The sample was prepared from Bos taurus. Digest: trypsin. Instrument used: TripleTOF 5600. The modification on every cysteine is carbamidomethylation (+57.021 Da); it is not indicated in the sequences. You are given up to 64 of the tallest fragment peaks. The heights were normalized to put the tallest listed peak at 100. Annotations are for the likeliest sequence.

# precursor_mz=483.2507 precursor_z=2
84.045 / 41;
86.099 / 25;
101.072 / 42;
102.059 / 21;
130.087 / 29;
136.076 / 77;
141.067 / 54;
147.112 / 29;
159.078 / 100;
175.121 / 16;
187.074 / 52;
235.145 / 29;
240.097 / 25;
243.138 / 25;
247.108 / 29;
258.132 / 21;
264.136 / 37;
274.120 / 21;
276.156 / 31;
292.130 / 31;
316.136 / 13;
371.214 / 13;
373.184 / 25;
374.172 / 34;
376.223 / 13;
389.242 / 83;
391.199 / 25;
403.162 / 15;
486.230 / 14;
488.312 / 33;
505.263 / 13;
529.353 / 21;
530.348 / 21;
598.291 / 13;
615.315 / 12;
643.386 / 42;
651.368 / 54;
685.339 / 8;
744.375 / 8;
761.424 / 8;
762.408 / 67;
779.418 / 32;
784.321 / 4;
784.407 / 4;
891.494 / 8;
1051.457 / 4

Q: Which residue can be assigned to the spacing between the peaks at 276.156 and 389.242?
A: The residue mass of leucine or isoleucine (L/I) is 113.084, which matches the gap of 113.086.

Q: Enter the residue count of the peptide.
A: Residues: 8.

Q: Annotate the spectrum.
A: y1 +K 147.112 | y2 +E 276.156 | y3 +L 389.242 | y4 +V 488.312 | y5 +Y 651.368 | y6 +Q 779.418 | b2 +GE 187.074 | y1-NH3 130.087 | y6-H2O 761.424 | y6-NH3 762.408 | a2 159.078 | int QY-CO 264.136 | int QY 292.130 | int YVL 376.223 | int QYV 391.199 | Imm-E-H2O 84.045 | Imm-L/I 86.099 | Imm-Q 101.072 | Imm-Y 136.076

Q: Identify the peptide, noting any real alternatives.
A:
* GEQYVLEK (prob. 0.99)